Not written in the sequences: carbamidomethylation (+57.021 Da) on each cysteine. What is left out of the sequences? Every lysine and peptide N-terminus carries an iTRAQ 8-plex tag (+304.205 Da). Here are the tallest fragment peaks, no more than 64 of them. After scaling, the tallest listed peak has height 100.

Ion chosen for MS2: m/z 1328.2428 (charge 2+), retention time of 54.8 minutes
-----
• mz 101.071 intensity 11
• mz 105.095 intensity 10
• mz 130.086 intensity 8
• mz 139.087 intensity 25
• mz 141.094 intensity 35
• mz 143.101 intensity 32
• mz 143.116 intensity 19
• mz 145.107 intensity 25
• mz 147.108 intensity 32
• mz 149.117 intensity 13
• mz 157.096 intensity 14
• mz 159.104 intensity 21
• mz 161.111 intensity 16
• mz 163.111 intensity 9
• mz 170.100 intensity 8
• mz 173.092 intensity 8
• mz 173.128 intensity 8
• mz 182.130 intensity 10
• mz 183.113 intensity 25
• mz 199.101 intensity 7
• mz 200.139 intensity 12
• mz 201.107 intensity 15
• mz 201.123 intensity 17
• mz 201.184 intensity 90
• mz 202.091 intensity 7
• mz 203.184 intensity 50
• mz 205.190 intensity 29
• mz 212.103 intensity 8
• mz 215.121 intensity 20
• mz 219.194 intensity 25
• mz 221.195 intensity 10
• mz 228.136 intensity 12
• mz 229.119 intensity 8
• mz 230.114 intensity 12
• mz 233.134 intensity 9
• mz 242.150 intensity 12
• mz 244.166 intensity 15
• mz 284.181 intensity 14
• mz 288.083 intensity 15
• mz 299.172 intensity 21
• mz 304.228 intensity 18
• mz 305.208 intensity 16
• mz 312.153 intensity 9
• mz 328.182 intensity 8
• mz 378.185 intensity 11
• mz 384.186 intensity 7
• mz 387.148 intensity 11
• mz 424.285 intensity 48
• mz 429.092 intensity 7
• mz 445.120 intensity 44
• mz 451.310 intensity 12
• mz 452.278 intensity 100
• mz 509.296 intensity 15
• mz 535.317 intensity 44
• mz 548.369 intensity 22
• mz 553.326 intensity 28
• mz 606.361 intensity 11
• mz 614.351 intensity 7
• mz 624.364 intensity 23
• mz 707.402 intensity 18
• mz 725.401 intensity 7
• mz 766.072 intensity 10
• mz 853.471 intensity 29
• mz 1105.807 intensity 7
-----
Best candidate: FTATAGIQVVGDDLTVTNPK 90%
Modified residues: only the fixed ones; Backbone bonds with an ion: 7 of 19; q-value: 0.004
Explained peaks:
451.310 y(1)
548.369 y(2)
452.278 b(1)
553.326 b(2)
624.364 b(3)
725.401 b(4)
853.471 b(6)
535.317 b(2)-H2O
606.361 b(3)-H2O
707.402 b(4)-H2O
424.285 a(1)
212.103 int. TAG-H2O
230.114 int. TAG
242.150 int. AGI
288.083 int. GDD
299.172 int. GIQ
387.148 int. VGDD
101.071 Imm-Q
305.208 intact tag

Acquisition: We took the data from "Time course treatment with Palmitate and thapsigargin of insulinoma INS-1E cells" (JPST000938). Source organism: Rattus rattus. Proteins were proteolysed with trypsin. Instrument and fragmentation method: LTQ Orbitrap Velos, HCD.